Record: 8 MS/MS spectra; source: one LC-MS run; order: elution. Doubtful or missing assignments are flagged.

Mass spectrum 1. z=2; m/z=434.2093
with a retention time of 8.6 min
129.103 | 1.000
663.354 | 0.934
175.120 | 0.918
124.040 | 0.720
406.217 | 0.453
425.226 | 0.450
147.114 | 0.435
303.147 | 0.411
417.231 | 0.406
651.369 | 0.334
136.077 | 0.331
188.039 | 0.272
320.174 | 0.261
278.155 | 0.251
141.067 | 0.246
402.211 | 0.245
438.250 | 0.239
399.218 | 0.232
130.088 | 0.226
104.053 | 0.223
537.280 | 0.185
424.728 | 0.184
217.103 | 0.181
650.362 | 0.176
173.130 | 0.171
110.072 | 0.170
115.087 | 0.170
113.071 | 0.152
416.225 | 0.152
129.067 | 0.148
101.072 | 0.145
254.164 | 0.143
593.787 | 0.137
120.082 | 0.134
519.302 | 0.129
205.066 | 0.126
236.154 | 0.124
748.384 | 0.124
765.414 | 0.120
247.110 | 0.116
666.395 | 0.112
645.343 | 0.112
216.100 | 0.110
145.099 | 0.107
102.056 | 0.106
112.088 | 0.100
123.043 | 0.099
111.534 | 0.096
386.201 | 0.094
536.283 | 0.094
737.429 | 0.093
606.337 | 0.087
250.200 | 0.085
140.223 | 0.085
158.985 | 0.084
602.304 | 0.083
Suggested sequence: GM[+15.9949]GSIGAMK
Estimated confidence: 0.99
Calculated mass: 866.3990 Da; Error: +5.8 ppm; From protein: Inosine-5'-monophosphate dehydrogenase (guaB, A0A8S0VY11); Order not shown by the fragments: G1-M2, G6-A7
Ions assigned: imm M 104.05, y1-H2O 129.10, y1-NH3 130.09, b2-CH4SO 141.07, y1 147.11, b2 205.07, y2 278.16, p-CH4SO++ 402.21, y4 406.22, y5 519.30, y6 606.34, y7-H2O 645.34, y7 663.35

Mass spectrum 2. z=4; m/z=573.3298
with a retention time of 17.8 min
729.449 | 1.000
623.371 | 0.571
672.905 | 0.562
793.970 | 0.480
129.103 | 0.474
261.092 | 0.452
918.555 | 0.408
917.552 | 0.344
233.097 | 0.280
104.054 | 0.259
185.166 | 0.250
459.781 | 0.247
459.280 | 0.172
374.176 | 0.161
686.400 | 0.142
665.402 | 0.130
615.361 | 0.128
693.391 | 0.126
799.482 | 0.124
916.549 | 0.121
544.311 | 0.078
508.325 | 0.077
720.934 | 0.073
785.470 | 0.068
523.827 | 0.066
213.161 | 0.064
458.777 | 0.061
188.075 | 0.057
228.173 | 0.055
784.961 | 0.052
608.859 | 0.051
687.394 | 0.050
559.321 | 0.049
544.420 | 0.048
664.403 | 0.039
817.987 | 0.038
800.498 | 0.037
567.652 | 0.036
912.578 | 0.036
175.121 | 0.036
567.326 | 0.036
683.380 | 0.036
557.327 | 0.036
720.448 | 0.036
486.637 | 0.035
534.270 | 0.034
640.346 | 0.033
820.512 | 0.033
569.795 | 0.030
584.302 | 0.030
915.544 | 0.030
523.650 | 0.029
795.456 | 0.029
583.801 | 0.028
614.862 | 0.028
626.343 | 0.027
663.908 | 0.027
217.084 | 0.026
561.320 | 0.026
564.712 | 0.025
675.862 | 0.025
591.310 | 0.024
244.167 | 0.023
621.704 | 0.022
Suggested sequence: VITDVQSHEAKAVIIAAGSKPR
Estimated confidence: 0.90
Calculated mass: 2289.2805 Da; Error: +4.2 ppm; From protein: Thioredoxin reductase (DEACI_2540, A0A8S0X5R1); Order not shown by the fragments: V1-I2, T3-Q6, S7-A12, G18-P21
Ions assigned: y1 175.12, a2 185.17, b2 213.16, y5 544.31, b16+++ 559.32, y6 615.36, b12++ 640.35, y7 686.40, y20+++ 693.39, b15-H2O++ 793.97, y8 799.48, y16++ 817.99, y9 912.58

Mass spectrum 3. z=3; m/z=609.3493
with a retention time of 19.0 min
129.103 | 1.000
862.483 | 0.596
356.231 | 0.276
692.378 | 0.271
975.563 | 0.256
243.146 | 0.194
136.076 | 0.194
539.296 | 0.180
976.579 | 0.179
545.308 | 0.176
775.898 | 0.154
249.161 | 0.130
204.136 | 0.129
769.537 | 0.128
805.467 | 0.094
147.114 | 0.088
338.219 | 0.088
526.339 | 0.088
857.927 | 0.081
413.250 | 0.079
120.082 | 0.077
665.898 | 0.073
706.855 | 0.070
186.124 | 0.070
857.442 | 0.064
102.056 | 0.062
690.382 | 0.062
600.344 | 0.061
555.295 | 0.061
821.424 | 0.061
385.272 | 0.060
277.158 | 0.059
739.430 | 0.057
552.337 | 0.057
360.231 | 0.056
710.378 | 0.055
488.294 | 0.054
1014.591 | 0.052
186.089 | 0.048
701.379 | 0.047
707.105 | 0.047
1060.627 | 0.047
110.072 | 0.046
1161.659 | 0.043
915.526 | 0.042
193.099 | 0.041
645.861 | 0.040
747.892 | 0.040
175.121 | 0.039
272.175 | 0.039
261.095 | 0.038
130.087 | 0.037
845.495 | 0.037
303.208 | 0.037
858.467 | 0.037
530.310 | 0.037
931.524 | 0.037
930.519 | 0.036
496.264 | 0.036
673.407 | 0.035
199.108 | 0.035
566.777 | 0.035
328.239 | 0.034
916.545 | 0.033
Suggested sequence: GYKFPEYATPIKVGKK
Estimated confidence: 0.90
Calculated mass: 1825.0138 Da; Error: +6.7 ppm; From protein: Ferredoxin-NADP+ reductase (DEACI_2509, A0A8S0VXP4); Order not shown by the fragments: G1-K3, P5-T9, P10-K15
Ions assigned: imm E 102.06, imm F 120.08, y1-H2O 129.10, y1-NH3 130.09, imm Y 136.08, y1 147.11, a2 193.10, y7++ 385.27, b4 496.26, y12++ 665.90, y13++ 739.43, y7 769.54

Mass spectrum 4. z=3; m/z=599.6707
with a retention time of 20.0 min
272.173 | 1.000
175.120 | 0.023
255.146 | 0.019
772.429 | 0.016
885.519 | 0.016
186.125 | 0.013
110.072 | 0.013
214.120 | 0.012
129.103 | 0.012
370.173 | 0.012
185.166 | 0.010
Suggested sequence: LM[+15.9949]QIFPQRAVEHAIK
Estimated confidence: 0.60
Competing matches: anything else, probability 0.40
Ions assigned: imm H 110.07, y1-H2O 129.10

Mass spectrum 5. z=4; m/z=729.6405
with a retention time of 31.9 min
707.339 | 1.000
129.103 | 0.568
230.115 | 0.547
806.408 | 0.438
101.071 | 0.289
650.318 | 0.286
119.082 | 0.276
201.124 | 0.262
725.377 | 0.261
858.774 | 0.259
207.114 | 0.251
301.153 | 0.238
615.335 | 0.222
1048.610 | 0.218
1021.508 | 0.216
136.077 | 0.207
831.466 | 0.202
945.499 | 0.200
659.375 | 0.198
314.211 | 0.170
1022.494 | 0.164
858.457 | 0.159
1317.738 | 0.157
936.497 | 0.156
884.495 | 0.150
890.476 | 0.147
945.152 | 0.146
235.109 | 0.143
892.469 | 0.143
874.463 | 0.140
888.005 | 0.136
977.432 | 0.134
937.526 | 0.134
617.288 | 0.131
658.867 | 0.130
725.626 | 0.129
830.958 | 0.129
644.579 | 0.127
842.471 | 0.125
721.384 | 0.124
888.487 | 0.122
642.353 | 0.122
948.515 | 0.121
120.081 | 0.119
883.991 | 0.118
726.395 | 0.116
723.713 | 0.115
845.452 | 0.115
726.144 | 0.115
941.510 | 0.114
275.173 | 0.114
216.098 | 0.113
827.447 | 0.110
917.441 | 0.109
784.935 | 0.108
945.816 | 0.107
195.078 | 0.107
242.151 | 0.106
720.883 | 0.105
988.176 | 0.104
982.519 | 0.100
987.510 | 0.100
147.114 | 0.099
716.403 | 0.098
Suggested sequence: TQALDEQTRNKLLAALQSQVGPYDAGK
Estimated confidence: 0.90
Calculated mass: 2914.5148 Da; Error: +6.2 ppm; From protein: Protein-export membrane protein SecF (secF, A0A8S0WG93); Order not shown by the fragments: T1-Q2, L4-A15, S18-Q19, P22-D24, A25-G26
Ions assigned: imm Q 101.07, y1-H2O 129.10, imm Y 136.08, y1 147.11, b2 230.12, y3 275.17, b3 301.15, y6 650.32, y7 707.34, p-NH3++++ 725.38, p-NH3++++ isotope 725.63, y8 806.41, b15++ 827.45, b16++ 883.99, b16++ isotope 884.50, y9-NH3 917.44, y10 1021.51

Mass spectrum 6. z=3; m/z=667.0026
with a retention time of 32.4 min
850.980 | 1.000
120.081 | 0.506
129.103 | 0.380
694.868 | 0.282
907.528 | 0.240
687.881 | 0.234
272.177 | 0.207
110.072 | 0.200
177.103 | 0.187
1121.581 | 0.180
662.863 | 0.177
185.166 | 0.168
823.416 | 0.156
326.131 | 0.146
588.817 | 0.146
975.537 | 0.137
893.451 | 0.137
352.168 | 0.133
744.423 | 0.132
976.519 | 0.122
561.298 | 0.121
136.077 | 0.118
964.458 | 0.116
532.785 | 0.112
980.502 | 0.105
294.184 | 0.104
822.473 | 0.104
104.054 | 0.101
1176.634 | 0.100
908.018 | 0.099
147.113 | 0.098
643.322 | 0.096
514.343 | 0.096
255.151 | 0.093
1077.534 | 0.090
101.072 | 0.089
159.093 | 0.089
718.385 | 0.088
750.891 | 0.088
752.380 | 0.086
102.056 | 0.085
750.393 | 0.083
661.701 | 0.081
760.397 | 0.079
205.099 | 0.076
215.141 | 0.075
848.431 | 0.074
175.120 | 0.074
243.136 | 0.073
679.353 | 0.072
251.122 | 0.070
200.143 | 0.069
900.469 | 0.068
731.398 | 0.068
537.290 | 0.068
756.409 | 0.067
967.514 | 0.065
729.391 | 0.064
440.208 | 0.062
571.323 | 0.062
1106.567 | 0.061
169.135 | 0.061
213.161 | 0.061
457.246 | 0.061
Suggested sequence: GFFMQPTILADVDNKM[+15.9949]R
Estimated confidence: 0.90
Calculated mass: 1997.9703 Da; Error: +7.8 ppm; From protein: Aldehyde dehydrogenase B (DEACI_0771, A0A8S0WW96); Order not shown by the fragments: G1-F2, M4-Q5, P6-I8, D11-M16
Ions assigned: imm Q 101.07, imm M 104.05, imm F 120.08, y1 175.12, a2 177.10, b2 205.10, b3 352.17, y12++ 694.87, y8 964.46, y9 1077.53, b10 1106.57
Another precursor seems to contribute: MGHIELAAPVSHIWYFK [z=3] - y1 147.11, y2 294.18, b3 326.13, y3 457.25, b7 752.38, y5 756.41, b8 823.42, y7 980.50, y9 1176.63

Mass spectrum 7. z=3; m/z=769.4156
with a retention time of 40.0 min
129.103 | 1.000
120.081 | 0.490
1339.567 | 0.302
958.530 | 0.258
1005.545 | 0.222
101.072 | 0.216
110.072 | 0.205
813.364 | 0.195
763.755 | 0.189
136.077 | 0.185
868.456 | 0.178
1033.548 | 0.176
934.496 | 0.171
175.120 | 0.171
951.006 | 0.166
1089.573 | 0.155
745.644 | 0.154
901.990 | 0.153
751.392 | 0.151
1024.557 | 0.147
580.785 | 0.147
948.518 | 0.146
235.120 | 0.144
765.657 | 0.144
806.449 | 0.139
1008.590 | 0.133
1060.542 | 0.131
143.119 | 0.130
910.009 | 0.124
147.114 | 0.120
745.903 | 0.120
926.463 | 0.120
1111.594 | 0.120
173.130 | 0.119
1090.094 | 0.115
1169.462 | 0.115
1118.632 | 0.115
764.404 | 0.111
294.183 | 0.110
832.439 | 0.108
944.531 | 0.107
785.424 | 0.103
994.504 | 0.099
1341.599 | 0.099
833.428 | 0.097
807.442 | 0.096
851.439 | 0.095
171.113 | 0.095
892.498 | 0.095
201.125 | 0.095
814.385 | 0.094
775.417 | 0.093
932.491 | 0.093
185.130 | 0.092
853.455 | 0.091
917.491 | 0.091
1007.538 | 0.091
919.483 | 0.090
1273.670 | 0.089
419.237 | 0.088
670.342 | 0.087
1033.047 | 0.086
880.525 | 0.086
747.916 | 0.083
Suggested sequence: KLGDEELFQKLAQGNIDLFK
Estimated confidence: 0.90
Calculated mass: 2305.2318 Da; Error: -3.0 ppm; From protein: 4Fe-4S ferredoxin-type, iron-sulphur binding domain protein (DEACI_0458, A0A8S0W6G6); Order not shown by the fragments: G3-F8, G14-L18
Ions assigned: imm Q 101.07, imm F 120.08, y1-H2O 129.10, y1 147.11, y2 294.18, p-NH3+++ 763.76, y7 806.45, y8-NH3 917.49, b8 932.49, y8 934.50, y9 1005.55, y18++ 1033.05, y18++ isotope 1033.55, b9 1060.54, y19++ 1089.57, y10 1118.63

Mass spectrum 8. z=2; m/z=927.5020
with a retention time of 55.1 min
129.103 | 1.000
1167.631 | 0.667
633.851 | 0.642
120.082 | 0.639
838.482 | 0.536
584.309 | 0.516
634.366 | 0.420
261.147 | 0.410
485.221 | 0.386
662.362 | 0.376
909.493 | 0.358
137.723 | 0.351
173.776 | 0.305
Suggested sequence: [-17.0265]-QAAITKEISEIVGGAAALE
Estimated confidence: 0.90
Calculated mass: 1852.9782 Da; Error: +6.1 ppm; From protein: ATP synthase gamma chain (atpG, A0A8S0XUT9); Order not shown by the fragments: Q1-I8, S9-I11, G14-A17, L18-E19
Ions assigned: y2 261.15, b11++ 584.31, b12++ 633.85, b13++ 662.36, b8 838.48, b11 1167.63

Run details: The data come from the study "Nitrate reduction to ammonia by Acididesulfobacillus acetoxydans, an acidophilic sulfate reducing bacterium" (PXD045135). In terms of species, the sample is from Acididesulfobacillus acetoxydans. Conditions of this sample: strain: DSM 29876; material: cells; medium: anoxic basal medium with glycerol and yeast extract; time: mid-exponential phase; treatment: sulfate as electron acceptor (20 mM sulfate). Proteolysis: trypsin. MS2 spectra: HCD, acquired on Orbitrap Exploris 480.